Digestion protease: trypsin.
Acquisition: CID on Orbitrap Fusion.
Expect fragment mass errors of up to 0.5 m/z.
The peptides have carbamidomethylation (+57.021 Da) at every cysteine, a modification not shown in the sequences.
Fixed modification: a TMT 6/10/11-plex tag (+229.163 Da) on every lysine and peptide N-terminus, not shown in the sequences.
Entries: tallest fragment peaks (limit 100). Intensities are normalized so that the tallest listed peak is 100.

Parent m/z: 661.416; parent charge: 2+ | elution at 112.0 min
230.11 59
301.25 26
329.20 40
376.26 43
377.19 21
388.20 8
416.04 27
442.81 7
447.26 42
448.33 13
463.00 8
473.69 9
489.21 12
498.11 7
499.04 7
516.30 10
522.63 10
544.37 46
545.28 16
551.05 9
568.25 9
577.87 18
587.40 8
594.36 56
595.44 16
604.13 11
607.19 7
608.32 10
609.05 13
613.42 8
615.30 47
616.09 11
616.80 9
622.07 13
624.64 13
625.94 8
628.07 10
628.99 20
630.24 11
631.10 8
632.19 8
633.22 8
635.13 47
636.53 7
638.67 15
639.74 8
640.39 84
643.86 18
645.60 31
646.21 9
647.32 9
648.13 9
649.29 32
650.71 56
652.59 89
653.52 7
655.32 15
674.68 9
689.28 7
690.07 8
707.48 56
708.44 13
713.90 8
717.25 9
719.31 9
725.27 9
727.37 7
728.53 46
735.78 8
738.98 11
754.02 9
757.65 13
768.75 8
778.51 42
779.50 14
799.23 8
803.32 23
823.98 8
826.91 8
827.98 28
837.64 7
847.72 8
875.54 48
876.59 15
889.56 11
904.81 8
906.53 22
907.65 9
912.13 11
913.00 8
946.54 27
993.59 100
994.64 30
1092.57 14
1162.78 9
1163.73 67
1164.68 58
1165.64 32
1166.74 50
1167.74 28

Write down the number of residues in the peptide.
8 residues in total.

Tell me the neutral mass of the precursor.
M = (m/z − 1.00728) × 2 = 1320.817 Da.

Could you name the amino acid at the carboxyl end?
K, lysine.

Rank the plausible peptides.
VSQALFAK (confident, 99%)

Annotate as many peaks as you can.
y7: 993.59
precursor-H2O²⁺: 652.59
y3: 594.36
y4: 707.48
b6: 875.54
b4: 615.30
b3: 544.37
b5: 728.53
y1: 376.26
y5: 778.51
y2: 447.26
b1: 329.20
y7+i: 994.64
b7: 946.54
a1: 301.25
y6: 906.53
b3+i: 545.28
y3+i: 595.44
b6+i: 876.59
y5+i: 779.50
y4+i: 708.44
y2+i: 448.33
y6-NH3: 889.56
a3: 516.30
y6+i: 907.65
a4: 587.40
a2: 388.20

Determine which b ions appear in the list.
b1, b3, b4, b5, b6 and b7.